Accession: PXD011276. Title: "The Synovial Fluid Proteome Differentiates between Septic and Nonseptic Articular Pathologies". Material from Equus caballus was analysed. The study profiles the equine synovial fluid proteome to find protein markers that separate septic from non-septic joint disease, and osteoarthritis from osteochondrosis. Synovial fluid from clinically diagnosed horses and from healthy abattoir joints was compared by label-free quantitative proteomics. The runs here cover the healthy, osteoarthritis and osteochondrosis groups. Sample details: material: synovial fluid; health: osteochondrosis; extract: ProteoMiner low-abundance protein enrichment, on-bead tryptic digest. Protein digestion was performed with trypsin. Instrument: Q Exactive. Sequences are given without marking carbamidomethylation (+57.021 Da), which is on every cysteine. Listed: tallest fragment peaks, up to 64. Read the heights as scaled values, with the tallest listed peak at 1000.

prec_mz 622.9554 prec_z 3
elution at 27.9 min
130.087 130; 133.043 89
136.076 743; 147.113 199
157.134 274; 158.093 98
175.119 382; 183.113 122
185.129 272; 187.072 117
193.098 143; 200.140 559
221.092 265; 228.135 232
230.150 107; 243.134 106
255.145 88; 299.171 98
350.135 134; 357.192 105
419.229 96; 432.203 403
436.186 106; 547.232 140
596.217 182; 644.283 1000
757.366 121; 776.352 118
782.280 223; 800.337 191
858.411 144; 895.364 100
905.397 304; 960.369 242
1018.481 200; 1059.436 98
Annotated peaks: y(1) +R 175.119 | y(3) +CP 432.203 | y(4) +D 547.232 | y(5) +P 644.283 | y(6) +L 757.366 | y(7) +T 858.411 | y(1)-NH3 158.093 | y(2)-NH3 255.145 | imm(C(cam)) 133.043 | imm(Y) 136.076
Putative peptide: YKGQCSGEVTLPDCPR
Match probability: 0.90
Next best: none
PTMs: only the fixed ones
Chemical formula: C77H123N23O27S2
Theoretical neutral mass: 1865.8400 Da
Share of listed intensity explained: 40%
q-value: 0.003
Taxon: Equus caballus
Precursor neutral mass: 1865.844 Da
Residues whose order the peaks leave open: Y1-V9, C14-P15